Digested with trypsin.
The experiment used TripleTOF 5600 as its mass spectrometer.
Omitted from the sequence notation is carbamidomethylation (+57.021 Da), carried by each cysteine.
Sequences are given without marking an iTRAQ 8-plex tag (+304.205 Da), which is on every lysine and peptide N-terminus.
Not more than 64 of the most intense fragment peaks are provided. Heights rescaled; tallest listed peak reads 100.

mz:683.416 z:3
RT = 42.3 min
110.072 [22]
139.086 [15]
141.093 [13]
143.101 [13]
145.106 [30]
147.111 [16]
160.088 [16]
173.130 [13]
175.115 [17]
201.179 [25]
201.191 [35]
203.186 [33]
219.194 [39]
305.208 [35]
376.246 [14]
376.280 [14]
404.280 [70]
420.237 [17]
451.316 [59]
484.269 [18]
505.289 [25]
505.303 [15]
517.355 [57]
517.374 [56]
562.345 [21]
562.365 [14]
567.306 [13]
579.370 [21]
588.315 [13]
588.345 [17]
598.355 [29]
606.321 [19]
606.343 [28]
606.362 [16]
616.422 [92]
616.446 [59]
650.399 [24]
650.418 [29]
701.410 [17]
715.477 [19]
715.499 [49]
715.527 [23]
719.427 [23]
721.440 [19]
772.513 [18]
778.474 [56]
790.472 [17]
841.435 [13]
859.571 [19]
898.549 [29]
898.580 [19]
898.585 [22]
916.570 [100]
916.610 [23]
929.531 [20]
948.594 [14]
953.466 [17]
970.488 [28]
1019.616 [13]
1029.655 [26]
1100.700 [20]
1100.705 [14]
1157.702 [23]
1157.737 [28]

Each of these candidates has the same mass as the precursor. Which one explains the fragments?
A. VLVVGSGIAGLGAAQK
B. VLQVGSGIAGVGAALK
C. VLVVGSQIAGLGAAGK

A
b and y ions with a match: 17 for A, 3 for B and 11 for C.

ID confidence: 90%
Annotation: 916.570: b7, 616.422: b3, 404.280: b1, 451.316: y1, 517.374: b2, 778.474: y5, 715.499: b4, 650.418: y3, 1029.655: b8, 1157.702: b10, 562.345: y2-NH3, 579.370: y2, 1100.700: b9, 859.571: b6, 898.580: b7-H2O, 721.440: y4, 772.513: b5, 948.594: y7, 376.280: a1, 1019.616: y8